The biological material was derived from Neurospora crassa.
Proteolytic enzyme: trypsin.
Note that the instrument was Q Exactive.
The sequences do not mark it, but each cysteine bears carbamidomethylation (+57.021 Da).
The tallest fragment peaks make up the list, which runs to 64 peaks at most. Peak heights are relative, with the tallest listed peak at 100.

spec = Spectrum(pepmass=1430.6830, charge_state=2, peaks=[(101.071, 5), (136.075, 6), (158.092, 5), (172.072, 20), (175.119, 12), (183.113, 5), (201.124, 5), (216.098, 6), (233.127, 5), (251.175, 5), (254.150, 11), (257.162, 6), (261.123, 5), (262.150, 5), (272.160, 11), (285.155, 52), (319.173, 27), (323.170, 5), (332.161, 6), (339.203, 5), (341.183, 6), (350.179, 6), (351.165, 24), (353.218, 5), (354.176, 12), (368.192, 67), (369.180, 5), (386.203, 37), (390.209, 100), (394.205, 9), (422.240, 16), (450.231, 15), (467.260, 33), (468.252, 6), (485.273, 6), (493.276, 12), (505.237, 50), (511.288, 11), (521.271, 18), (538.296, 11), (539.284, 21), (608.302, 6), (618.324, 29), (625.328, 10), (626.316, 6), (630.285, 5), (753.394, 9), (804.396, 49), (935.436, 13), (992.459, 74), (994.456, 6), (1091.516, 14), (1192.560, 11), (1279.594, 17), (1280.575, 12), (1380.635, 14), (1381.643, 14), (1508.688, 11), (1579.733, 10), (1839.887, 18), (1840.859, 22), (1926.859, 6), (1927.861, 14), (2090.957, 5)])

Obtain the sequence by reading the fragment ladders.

Precursor: m/z 1430.6830; charge: 2+; neutral mass: 2859.351 Da.

y series read C-terminus first; origin at water plus a proton (19.018):
y1 175.119: +156.101 = R
y2 262.150: +87.031 = S
y3 319.173: +57.023 = G
y4 390.209: +71.036 = A
y5 505.237: +115.028 = D
y6 618.324: +113.087 = L/I
y7 804.396: +186.072 = W
y8 935.436: +131.040 = M
y9 992.459: +57.023 = G
y10 1091.516: +99.057 = V
y11 1192.560: +101.044 = T
y12 1279.594: +87.034 = S
y13 1380.635: +101.041 = T
y14 1508.688: +128.053 = Q
y15 1579.733: +71.045 = A
Difference between MH+ and the last y ion: 1280.63 = residues left unassigned

Series: b; read from: N-terminus; start: a proton (1.007):
b2 172.072: +171.065 = tentatively G + N, order unknown
b3 285.155: +113.083 = L/I
b4 386.203: +101.048 = T
b5 485.273: +99.070 = V

From b 485.273, y 1579.733 and the neutral mass: 796.36 = residues left unassigned

Partial sequence: [gap 171.065]LTV[gap 796.36]AQTSTVGMWLDAGSR. I and L are not distinguished.

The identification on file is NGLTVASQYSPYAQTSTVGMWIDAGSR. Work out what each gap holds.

171.065 = NG (calculated 171.064)
796.36 = ASQYSPY (calculated 796.339)
The peptide's calculated mass is 2859.350 Da.

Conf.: 99%
Explained peaks: 101.071 Imm-Q | 136.075 Imm-Y | 158.092 y1-NH3 | 172.072 b2 | 175.119 y1 | 183.113 internal TV-H2O | 201.124 internal TV | 216.098 internal SQ | 233.127 internal PY-CO | 254.150 internal GLT-H2O | 257.162 a3 | 261.123 internal PY | 262.150 y2 | 272.160 internal GLT | 285.155 b3 | 319.173 y3 | 332.161 internal PYA | 368.192 b4-H2O | 369.180 b4-NH3 | 386.203 b4 | 390.209 y4 | 467.260 b5-H2O | 468.252 b5-NH3 | 485.273 b5 | 505.237 y5 | 538.296 b6-H2O | 539.284 b6-NH3 | 618.324 y6 | 625.328 b7-H2O | 626.316 b7-NH3 | 753.394 b8-H2O | 804.396 y7 | 935.436 y8 | 992.459 y9 | 1091.516 y10 | 1192.560 y11 | 1279.594 y12 | 1380.635 y13 | 1381.643 y13 M+1 | 1508.688 y14 | 1579.733 y15 | 1839.887 y17